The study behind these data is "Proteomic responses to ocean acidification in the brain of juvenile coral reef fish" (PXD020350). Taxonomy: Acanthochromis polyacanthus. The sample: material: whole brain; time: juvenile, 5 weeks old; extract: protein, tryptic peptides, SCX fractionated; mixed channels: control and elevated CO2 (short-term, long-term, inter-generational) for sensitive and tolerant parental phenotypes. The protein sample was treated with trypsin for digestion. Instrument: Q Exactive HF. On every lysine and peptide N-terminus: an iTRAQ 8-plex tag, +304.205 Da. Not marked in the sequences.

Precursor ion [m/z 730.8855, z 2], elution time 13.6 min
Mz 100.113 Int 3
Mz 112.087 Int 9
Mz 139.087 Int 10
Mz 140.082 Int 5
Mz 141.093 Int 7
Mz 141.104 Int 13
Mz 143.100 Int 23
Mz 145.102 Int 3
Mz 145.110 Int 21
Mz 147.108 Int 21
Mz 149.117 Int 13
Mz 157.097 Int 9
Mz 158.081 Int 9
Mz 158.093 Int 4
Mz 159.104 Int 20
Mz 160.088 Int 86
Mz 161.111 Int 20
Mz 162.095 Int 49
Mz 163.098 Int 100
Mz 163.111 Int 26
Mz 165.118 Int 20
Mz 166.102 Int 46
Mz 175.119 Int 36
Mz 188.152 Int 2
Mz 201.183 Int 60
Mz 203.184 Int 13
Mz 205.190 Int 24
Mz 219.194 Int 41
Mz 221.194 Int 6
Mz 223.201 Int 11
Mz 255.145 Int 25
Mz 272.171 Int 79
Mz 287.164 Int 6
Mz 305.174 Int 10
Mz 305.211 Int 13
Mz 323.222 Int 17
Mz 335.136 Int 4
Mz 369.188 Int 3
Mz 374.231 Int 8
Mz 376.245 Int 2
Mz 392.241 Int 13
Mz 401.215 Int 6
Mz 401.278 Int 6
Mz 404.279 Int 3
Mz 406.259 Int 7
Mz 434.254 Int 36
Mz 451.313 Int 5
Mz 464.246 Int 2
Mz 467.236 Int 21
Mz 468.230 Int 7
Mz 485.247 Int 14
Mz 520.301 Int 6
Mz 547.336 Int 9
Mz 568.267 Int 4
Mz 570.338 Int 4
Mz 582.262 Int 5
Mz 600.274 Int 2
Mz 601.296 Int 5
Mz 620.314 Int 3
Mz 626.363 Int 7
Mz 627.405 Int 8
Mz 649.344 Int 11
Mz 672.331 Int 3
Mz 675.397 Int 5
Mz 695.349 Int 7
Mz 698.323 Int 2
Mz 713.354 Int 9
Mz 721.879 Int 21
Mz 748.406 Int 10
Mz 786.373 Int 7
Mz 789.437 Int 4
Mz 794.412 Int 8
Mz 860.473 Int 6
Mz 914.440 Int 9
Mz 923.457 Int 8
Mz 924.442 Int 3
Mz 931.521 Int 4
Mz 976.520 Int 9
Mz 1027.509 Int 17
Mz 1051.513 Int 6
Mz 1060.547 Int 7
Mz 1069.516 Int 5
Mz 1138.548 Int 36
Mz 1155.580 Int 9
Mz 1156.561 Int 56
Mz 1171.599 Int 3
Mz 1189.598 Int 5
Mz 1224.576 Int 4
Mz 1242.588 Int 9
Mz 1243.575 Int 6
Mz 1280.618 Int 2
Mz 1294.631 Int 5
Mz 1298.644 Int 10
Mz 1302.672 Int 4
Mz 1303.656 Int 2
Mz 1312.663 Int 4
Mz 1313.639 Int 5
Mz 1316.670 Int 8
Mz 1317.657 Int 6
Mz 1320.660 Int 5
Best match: EIQNAAEEPR
How sure: 99%
Modified residues: only the fixed ones; Calculated monoisotopic mass: 1459.7574 Da; Precursor mass error: -0.6 ppm; Explained intensity: 23%; Bonds covered: 9 of 9; Protein: Ubiquitin carboxyl-terminal hydrolase 47 (A0A3Q1G976); Residues: 15-24
Ion assignments: [(112.087, "immonium R-17"), (158.093, "y1-17"), (175.119, "y1"), (255.145, "y2-17"), (272.171, "y2"), (305.211, "whole tag"), (401.215, "y3"), (406.259, "a1"), (434.254, "b1"), (547.336, "b2"), (601.296, "y5"), (672.331, "y6"), (675.397, "b3"), (721.879, "precursor-18^2+"), (786.373, "y7"), (789.437, "b4"), (860.473, "b5"), (914.440, "y8"), (931.521, "b6"), (1027.509, "y9"), (1060.547, "b7"), (1171.599, "b8-18"), (1189.598, "b8")]